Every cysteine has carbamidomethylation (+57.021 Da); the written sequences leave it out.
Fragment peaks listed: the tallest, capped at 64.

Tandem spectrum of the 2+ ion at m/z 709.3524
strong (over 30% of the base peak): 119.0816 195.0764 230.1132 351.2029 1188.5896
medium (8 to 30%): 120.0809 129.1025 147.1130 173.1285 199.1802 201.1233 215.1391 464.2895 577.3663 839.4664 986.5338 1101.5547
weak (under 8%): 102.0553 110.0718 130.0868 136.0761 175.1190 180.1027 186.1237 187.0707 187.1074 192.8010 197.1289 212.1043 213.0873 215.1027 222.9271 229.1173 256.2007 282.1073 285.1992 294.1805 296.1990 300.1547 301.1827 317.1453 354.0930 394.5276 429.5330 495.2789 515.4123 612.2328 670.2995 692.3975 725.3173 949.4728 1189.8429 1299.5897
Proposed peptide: TQSDFFDIIGFK (prob. 0.99)
Mods: none | Elemental formula: C67H96N14O20 | Monoisotopic mass: 1416.6925 Da | Precursor mass error: -1.6 ppm | Matched intensity: 62% | Bond coverage: 10 of 11 | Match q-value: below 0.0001 | Protein: Regulator of sigma S factor FliZ (fliZ, P52627) | Organism: Escherichia coli | Order not shown by the fragments: T1-Q2
Assigned peaks:
1188.5896 y10
230.1132 b2
351.2029 y3
839.4664 y7
120.0809 immonium F
1101.5547 y9
464.2895 y4
129.1025 y1-H2O
986.5338 y8
147.1130 y1
201.1233 internal DI-CO
577.3663 y5
294.1805 y2
213.0873 b2-NH3
692.3975 y6
130.0868 y1-NH3
317.1453 b3
212.1043 b2-H2O
229.1173 internal DI

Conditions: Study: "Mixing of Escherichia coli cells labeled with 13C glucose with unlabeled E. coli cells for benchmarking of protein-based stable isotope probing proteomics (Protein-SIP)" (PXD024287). Sample species: Escherichia coli. Sample details: strain: K-12; material: cell pellet; medium: M9 minimal medium with glucose. Protease for the digest: trypsin. The mass spectrometer used was Q Exactive Plus, with HCD as the fragmentation method.